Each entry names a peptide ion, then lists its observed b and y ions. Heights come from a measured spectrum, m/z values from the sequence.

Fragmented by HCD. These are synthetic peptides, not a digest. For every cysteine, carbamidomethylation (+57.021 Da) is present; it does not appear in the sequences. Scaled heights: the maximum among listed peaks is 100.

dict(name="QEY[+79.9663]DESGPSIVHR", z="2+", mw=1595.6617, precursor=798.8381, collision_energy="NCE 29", mz_array=[765.437, 411.246, 852.469, 708.415, 312.178, 175.119, 981.511, 1339.568, 1096.538, 670.288, 524.330, 258.108, 501.138, 734.809, 745.208, 1422.557, 491.259, 548.773], intensity_array=[100, 88, 86, 70, 63, 46, 37, 28, 25, 22, 15, 12, 6, 6, 6, 6, 4, 3], label=["y7", "y3", "y8", "y6", "y2", "y1", "y9", "y11", "y10", "y11++", "y4", "b2", "b3", "y12++", "b5", "b12", "y9++", "y10++"])

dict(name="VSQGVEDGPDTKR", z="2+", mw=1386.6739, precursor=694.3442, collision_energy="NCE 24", mz_array=[644.810, 673.363, 601.294, 917.432, 1073.522, 715.326, 788.390, 471.256, 404.262, 372.188, 537.265, 175.119, 1016.501, 600.299, 616.341, 984.427, 187.108, 508.754, 1201.581, 315.166, 303.214, 1085.475, 1213.570], intensity_array=[100, 100, 94, 89, 55, 42, 42, 28, 25, 22, 19, 14, 14, 11, 10, 9, 7, 6, 6, 5, 4, 4, 4], label=["y12++", "y6", "y11++", "y8", "y10", "b7", "y7", "b5", "y3", "b4", "y10++", "y1", "y9", "b6", "y5", "b10", "b2", "y9++", "y11", "b3", "y2", "b11", "b12"])

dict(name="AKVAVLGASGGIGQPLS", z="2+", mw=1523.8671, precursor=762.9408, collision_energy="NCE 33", mz_array=[316.187, 1209.695, 219.134, 582.397, 469.313, 911.531, 710.456, 1024.615, 200.139, 370.245, 299.208, 639.419, 1081.636, 797.488, 444.245, 605.351, 854.509], intensity_array=[100, 21, 14, 12, 11, 11, 8, 8, 7, 7, 5, 5, 5, 4, 2, 2, 2], label=["y3", "b14", "y2", "b6", "b5", "b11", "b8", "b12", "b2", "b4", "b3", "b7", "b13", "b9", "y4", "b14++", "b10"])